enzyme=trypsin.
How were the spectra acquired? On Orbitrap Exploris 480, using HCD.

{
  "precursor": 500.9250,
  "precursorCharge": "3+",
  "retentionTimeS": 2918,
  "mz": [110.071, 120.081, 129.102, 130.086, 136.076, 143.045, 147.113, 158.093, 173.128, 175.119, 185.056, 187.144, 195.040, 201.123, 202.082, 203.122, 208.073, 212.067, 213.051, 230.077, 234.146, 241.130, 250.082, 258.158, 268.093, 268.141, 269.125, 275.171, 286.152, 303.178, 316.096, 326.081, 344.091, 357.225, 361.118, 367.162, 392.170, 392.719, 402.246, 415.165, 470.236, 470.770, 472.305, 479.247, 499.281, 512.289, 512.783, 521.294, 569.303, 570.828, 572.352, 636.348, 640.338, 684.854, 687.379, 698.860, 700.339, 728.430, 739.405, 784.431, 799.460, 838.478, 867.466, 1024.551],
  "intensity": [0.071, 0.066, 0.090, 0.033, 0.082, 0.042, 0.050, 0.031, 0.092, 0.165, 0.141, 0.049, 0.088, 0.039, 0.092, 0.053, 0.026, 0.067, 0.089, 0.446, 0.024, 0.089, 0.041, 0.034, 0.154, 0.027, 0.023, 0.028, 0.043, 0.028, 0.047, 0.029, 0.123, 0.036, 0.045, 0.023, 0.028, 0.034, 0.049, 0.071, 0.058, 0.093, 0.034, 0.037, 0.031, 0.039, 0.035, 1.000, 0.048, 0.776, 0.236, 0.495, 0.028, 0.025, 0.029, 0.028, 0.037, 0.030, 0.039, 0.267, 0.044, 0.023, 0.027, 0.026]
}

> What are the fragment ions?
y(1)-NH3 (158.093) | VT-CO internal (173.128) | y(1) (175.119) | VT internal (201.123) | a(2) (202.082) | b(2)-H2O (212.067) | b(2)-NH3 (213.051) | b(2) (230.077) | TR internal (258.158) | y(2)-NH3 (286.152) | y(2) (303.178) | b(3)-NH3 (344.091) | VTR internal (357.225) | b(3) (361.118) | y(7)^2 (392.719) | y(3) (402.246) | TRPD internal (470.236) | y(8)^2 (470.770) | y(9)-H2O^2 (512.289) | y(9)-NH3^2 (512.783) | y(9)^2 (521.294) | y(10)^2 (570.828) | y(5) (572.352) | y(11)^2 (636.348) | y(12)-NH3^2 (684.854) | y(6) (687.379) | y(7) (784.431) | y(9)-NH3 (1024.551)

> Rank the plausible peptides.
1. DNMVTRPDGLVQR (confidence 99%)

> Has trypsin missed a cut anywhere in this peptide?
There are none.

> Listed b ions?
b2 and b3.